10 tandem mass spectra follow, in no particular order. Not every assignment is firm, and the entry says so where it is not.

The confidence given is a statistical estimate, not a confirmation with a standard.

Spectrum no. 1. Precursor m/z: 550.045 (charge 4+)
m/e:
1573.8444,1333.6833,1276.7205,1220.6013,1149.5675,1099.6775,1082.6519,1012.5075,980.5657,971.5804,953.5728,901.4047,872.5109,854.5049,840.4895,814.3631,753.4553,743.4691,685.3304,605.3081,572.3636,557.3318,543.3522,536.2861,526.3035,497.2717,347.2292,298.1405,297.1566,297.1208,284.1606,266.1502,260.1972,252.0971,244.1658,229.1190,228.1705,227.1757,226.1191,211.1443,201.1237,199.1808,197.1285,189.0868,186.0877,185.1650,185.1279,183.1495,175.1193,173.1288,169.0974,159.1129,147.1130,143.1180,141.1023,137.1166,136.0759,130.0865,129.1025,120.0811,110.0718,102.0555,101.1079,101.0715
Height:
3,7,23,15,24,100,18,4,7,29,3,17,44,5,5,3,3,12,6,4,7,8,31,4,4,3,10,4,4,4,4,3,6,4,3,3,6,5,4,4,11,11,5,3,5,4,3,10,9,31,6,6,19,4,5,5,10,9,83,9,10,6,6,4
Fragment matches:
- y1 +R, 175.1193
- y9, 980.5657
- y10^2+ +A, 526.3035
- y12 +PQ, 1276.7205
- y15 +PAE, 1573.8444
- b2 +PA, 169.0974
- b4 +AG, 297.1566
- b7 +PAA, 536.2861
- b8-H2O, 605.3081
- a2, 141.1023
- imm(Q), 101.0715
- imm(E), 102.0555
Sequences that fit:
  PAAGPAASPAEPQAPAAAEPLRR picked at isotope +1, 85%
Molecular formula: C95H154N30O30
Explained intensity: 11%

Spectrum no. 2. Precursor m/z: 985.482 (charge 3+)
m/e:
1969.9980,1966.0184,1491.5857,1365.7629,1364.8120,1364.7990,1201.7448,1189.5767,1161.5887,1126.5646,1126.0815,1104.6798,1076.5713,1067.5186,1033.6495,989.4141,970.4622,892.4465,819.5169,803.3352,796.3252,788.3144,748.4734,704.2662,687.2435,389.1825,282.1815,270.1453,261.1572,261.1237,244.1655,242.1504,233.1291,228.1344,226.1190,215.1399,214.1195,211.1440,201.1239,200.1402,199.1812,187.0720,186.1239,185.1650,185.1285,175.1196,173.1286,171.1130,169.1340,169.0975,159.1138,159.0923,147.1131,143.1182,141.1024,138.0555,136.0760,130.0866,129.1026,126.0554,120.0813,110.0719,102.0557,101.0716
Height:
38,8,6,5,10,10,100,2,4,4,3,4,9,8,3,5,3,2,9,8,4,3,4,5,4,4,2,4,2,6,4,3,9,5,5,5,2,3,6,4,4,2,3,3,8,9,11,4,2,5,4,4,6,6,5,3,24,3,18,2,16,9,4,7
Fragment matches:
- y1 +R[+10.0083], 185.1285
- y6, 748.4734
- y7 +A, 819.5169
- y9 +TI, 1033.6495
- y10 +A, 1104.6798
- y11 +P, 1201.7448
- y12 +Y, 1364.7990
- y18, 1966.0184
- y19^2+ +W, 1076.5713
- y20^2+ +V, 1126.0815
- b7, 704.2662
- b8 +V, 803.3352
- b9 +W, 989.4141
- b14, 1491.5857
- b7-NH3, 687.2435
- a2, 129.1026
- internal-PA-CO, 141.1024
- internal-AV-CO, 143.1182
- internal-PA, 169.0975
- internal-AV, 171.1130
- internal-SI-CO, 173.1286
- internal-NV-CO, 186.1239
- internal-IN-CO, 200.1402
- internal-SI, 201.1239
- internal-NV, 214.1195
- internal-TI, 215.1399
- internal-IN, 228.1344
- internal-YP-CO, 233.1291
- internal-YP, 261.1237
- internal-PAT, 270.1453
- imm(E), 102.0557
- imm(Y), 136.0760
- imm(W), 159.0923
Sequences that fit:
  VGDSC[+57.0215]NAVWSEDGNVYPATIASINLK[+8.0142]R[+10.0083], 90%
Molecular formula: C114[13C]12H198N30[15N]6O43S
Explained intensity: 63%

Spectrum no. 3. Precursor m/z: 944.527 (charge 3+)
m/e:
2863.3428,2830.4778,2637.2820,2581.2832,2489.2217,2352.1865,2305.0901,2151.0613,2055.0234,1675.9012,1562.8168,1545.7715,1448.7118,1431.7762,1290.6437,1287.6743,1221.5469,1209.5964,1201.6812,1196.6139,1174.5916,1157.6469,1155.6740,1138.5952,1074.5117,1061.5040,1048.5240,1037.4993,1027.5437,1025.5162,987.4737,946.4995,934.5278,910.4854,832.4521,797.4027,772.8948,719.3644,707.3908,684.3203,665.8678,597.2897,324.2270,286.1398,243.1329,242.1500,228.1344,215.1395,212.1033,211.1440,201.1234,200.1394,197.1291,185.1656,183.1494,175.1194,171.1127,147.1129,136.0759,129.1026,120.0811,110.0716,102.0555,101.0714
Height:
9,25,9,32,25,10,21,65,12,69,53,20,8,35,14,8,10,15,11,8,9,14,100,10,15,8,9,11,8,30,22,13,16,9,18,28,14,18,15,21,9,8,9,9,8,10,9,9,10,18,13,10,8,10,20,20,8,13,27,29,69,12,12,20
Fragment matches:
- y1 +R, 175.1194
- y7, 719.3644
- y8 +L, 832.4521
- y11 +PLL, 1155.6740
- b9, 934.5278
- b12 +PGL, 1201.6812
- b13^2+ +E, 665.8678
- b14 +T, 1431.7762
- b15 +M, 1562.8168
- b16 +L, 1675.9012
- b14-H2O^2+, 707.3908
- internal-LPL, 324.2270
- imm(E), 102.0555
- imm(F), 120.0811
Sequences that fit:
  RGPKPPPGFPGLETMLPLLLTAVSEGR picked at isotope +1, 90%
Molecular formula: C129H212N34O35S
Explained intensity: 37%

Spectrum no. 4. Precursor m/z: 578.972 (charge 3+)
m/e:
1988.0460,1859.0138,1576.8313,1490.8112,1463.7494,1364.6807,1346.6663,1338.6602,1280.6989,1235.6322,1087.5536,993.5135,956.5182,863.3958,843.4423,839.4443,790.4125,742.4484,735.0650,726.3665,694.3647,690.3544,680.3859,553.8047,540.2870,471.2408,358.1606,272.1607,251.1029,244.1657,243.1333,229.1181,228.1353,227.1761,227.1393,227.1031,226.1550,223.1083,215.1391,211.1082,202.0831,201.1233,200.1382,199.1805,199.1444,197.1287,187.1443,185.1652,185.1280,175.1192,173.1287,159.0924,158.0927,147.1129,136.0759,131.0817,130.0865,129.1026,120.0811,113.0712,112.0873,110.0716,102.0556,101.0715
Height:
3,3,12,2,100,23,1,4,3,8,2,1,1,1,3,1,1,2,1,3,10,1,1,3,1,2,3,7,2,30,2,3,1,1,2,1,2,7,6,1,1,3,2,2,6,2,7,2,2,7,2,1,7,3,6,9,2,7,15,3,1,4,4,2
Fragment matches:
- y1 +R, 175.1192
- y5, 694.3647
- y8 +LAD, 993.5135
- y9^2+ +L, 553.8047
- y10 +E, 1235.6322
- y11 +E, 1364.6807
- y12 +V, 1463.7494
- y13 +I, 1576.8313
- b2 +[+57.0215]-TI, 272.1607
- y1-NH3, 158.0927
- y7-NH3, 863.3958
- y11-H2O, 1346.6663
- a1, 131.0817
- a2, 244.1657
- internal-LA, 185.1280
- internal-LL-CO, 199.1805
- internal-VE-CO, 201.1233
- internal-VE-H2O, 211.1082
- internal-EL-CO, 215.1391
- internal-LL, 227.1761
- internal-VE, 229.1181
- internal-EL, 243.1333
- internal-VEE, 358.1606
- imm(E), 102.0556
- imm(R-NH3), 112.0873
- imm(F), 120.0811
Sequences that fit:
  [+57.0215]-TIVEELLADSEFRR, 40%

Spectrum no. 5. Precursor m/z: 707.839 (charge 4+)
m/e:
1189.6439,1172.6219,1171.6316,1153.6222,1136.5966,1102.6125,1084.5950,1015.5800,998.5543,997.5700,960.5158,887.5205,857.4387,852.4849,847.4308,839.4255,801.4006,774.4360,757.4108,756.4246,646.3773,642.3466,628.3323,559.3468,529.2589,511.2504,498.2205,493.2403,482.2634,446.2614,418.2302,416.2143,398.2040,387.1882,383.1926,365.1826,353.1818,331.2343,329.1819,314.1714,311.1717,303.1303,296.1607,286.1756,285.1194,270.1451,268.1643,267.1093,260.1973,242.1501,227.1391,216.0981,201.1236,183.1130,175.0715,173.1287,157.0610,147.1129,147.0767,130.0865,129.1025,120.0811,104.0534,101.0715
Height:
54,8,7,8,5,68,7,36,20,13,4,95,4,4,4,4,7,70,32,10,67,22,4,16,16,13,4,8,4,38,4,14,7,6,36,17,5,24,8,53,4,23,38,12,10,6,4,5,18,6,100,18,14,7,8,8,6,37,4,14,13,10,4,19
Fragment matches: none made
Sequences that fit: unassigned

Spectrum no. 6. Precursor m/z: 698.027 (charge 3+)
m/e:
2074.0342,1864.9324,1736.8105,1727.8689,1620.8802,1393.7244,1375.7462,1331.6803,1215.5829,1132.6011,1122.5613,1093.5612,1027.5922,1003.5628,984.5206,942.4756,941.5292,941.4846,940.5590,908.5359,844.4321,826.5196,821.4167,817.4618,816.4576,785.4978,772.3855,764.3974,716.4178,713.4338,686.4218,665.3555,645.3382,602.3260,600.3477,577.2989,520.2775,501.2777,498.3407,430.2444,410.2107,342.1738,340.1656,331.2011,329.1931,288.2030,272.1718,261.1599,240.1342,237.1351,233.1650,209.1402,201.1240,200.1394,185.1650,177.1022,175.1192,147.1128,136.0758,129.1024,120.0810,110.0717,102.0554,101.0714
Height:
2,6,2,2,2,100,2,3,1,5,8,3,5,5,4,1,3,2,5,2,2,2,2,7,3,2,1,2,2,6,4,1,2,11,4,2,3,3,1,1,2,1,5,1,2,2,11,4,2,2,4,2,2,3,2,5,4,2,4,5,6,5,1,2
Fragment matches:
- y1 +K, 147.1128
- y4 +PFE, 520.2775
- y6 +PF, 764.3974
- y9 +SEL, 1093.5612
- y15, 1727.8689
- y16 +H, 1864.9324
- b7, 772.3855
- b11, 1215.5829
- y1-H2O, 129.1024
- a2, 200.1394
- imm(Q), 101.0714
- imm(E), 102.0554
- imm(H), 110.0717
- imm(F), 120.0810
Sequences that fit:
  NIHAAAH[+57.0215]QVSELPFPFEK, 20%
  [+57.0215]-NIHAAAHQVSELPFPFEK, 10%
  NIH[+57.0215]AAAHQVSELPFPFEK, 5%
Positional isomers that this scan does not fully resolve.

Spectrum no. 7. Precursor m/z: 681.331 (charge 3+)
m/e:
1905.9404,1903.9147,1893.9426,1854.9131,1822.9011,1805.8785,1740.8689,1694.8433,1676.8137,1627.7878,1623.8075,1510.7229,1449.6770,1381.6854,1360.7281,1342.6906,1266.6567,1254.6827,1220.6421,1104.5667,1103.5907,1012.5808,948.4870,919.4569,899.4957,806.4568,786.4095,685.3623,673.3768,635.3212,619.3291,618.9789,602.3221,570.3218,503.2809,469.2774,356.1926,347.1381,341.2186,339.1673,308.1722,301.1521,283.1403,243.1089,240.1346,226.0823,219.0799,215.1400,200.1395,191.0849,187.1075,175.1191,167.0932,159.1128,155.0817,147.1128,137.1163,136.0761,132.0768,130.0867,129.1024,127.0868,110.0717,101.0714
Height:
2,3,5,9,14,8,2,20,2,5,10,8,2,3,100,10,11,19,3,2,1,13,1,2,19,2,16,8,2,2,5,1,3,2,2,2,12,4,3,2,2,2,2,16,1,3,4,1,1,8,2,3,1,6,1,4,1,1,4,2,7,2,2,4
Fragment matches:
- y1 +K, 147.1128
- y4 +EQV, 503.2809
- y10, 1266.6567
- y11 +D, 1381.6854
- y12 +E, 1510.7229
- y13 +L, 1623.8075
- y14 +A, 1694.8433
- y15 +Q, 1822.9011
- y16 +A, 1893.9426
- b2 +M[+15.9949]A, 219.0799
- b3 +Q, 347.1381
- y1-H2O, 129.1024
- y1-NH3, 130.0867
- y15-NH3, 1805.8785
- b2-CH4SO, 155.0817
- b3-CH4SO, 283.1403
- a2, 191.0849
- imm(Q), 101.0714
- imm(H), 110.0717
Sequences that fit:
  M[+15.9949]AQALEDLRNQHDEQVK picked at isotope +1, 99%
Molecular formula: C83H137N27O31S
Explained intensity: 28%

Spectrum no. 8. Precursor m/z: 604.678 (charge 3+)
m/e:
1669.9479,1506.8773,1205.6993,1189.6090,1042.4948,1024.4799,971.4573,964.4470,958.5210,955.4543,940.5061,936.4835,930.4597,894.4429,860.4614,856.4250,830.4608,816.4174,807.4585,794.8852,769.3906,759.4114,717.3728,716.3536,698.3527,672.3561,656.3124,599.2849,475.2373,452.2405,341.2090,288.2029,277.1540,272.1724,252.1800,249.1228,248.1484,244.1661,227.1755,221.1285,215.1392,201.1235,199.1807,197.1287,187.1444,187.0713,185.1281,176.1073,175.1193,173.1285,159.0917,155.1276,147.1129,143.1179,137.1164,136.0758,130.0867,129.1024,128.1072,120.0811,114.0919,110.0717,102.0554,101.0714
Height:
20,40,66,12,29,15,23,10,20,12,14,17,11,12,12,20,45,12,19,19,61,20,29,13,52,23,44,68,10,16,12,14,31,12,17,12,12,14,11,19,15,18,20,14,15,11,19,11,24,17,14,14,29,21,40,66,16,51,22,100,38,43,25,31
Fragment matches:
- y1 +R, 175.1193
- b2 +AL, 185.1281
- b11, 940.5061
- imm(E), 102.0554
- imm(F), 120.0811
Sequences that fit:
  ALGLTAVAGGEPLPELFR picked at isotope +1, 25%
  TGIRIRSEVEISGIGPK, 25%
The evidence is split between these peptides.

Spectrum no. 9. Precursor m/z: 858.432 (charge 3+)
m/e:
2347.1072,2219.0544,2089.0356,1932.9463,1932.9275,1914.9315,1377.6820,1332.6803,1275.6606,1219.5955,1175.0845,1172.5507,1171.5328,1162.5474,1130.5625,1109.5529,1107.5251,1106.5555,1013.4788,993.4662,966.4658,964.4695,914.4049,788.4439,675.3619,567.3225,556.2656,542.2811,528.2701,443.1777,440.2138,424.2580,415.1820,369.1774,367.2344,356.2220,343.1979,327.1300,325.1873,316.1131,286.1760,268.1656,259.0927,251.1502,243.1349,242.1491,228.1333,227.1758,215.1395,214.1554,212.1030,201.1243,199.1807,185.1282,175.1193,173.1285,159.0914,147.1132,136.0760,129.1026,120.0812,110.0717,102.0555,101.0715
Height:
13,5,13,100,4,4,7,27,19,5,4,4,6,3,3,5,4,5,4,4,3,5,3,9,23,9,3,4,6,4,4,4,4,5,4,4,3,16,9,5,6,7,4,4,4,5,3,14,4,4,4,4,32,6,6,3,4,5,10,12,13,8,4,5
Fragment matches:
- y5, 567.3225
- y8 +C[+57.0215]HE, 993.4662
- y9 +L, 1106.5555
- y12 +SAI, 1377.6820
- y17, 1932.9463
- y19 +GV, 2089.0356
- y20^2+ +E, 1109.5529
- y21 +E, 2347.1072
- b2 +LI, 227.1758
- b3 +E, 356.2220
- b5 +EG, 542.2811
- y17-H2O, 1914.9315
- a2, 199.1807
- internal-LS-CO, 173.1285
- internal-AI, 185.1282
- internal-LS, 201.1243
- internal-IE-CO, 215.1395
- internal-IE, 243.1349
- internal-EE, 259.0927
- internal-EEG, 316.1131
- internal-EEGV, 415.1820
- internal-PSEE, 443.1777
- internal-PSEEL, 556.2656
- imm(E), 102.0555
- imm(H), 110.0717
Sequences that fit:
  LIEEGVPSEELSAILC[+57.0215]HEPSVEK[+8.0142], 90%
Molecular formula: C105[13C]6H181N25[15N]2O40S
Explained intensity: 50%

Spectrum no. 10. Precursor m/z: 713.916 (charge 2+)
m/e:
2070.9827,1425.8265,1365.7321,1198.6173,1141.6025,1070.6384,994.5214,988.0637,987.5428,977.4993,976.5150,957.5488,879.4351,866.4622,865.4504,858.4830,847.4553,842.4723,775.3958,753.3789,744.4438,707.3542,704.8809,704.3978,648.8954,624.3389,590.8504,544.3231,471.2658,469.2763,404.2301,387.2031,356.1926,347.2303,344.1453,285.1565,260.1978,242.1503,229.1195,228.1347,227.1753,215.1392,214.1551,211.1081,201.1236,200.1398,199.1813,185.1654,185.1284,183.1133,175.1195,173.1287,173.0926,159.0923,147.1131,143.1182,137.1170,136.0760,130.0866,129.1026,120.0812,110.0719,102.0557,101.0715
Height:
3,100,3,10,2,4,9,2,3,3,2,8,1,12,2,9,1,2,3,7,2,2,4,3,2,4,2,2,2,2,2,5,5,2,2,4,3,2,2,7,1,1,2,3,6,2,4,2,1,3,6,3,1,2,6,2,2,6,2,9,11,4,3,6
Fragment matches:
- y1 +R, 175.1195
- y4 +QQL, 544.3231
- y6 +SL, 744.4438
- y7 +N, 858.4830
- y8 +V, 957.5488
- y9 +L, 1070.6384
- b2 +LN, 228.1347
- b3 +Q, 356.1926
- b4 +L, 469.2763
- y10-H2O^2+, 590.8504
- b2-NH3, 211.1081
- a2, 200.1398
- parent, 1425.8265
- imm(Q), 101.0715
Sequences that fit:
  LNQLVNSLQQLR picked at isotope +1, 99%
Molecular formula: C61H108N20O19
Explained intensity: 48%

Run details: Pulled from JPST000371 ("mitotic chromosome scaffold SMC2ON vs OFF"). Material from Gallus gallus was analysed. Mitotic chromosome scaffolds isolated from SILAC-labelled cells with SMC2 on or off, mixed, digested and analysed by LC-MS/MS with HCD on an LTQ Orbitrap Velos. Peptides were produced with trypsin as the protease. Spectrometer: LTQ Orbitrap Velos.